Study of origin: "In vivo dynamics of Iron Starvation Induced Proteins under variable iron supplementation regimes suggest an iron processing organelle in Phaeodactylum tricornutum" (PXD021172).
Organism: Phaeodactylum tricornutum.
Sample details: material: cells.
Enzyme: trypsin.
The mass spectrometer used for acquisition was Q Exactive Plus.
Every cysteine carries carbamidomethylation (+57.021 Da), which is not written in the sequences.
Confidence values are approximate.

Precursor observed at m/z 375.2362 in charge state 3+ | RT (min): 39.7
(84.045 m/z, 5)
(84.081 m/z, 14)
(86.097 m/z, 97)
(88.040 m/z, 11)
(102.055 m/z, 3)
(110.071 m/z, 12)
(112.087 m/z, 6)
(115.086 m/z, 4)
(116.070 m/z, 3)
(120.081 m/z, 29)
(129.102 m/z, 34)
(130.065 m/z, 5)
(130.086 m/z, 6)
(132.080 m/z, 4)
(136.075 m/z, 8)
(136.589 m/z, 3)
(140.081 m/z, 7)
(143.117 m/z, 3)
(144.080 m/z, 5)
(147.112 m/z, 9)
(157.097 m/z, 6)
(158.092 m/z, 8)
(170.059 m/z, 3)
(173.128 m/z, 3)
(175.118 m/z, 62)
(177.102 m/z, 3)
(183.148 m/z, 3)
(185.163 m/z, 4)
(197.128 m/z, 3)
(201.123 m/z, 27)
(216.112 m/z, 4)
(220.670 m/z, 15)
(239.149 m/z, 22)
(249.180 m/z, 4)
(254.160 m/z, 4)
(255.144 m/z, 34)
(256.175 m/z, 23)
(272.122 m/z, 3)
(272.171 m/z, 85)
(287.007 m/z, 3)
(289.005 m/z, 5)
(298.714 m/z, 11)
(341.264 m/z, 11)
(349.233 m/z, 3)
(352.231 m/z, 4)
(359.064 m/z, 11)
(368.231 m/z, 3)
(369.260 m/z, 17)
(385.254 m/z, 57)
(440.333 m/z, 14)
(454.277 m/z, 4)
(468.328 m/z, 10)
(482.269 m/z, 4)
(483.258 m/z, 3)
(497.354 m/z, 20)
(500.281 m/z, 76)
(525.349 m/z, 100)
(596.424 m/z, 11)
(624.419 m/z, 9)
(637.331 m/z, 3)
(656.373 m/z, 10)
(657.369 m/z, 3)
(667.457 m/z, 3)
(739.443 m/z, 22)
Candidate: VRLVGVDLPR - 99%
Molecular formula: C50H90N16O13; Precursor error: -0.5 ppm; Share of listed intensity explained: 79%; Cleavages seen: 8 of 9; Protein: Small ribosomal subunit protein uS13c (rps13, A0T0J8); Neutral mass: 1122.687 Da; Order not shown by the fragments: V1-R2
Matched peaks:
86.097: imm. L/I
88.040: imm. D
112.087: imm. R-NH3
120.081: b2-NH3++
129.102: int. VG-CO
136.589: y2++
157.097: int. VG
158.092: y1-NH3
175.118: y1
239.149: b2-NH3
254.160: y2-H2O
255.144: y2-NH3
256.175: b2
272.122: int. GVD
272.171: y2
341.264: a3
352.231: b3-NH3
368.231: y3-NH3
369.260: b3
385.254: y3
440.333: a4
468.328: b4
482.269: y4-H2O
483.258: y4-NH3
497.354: a5
500.281: y4
525.349: b5
596.424: a6
624.419: b6
656.373: y6
739.443: b7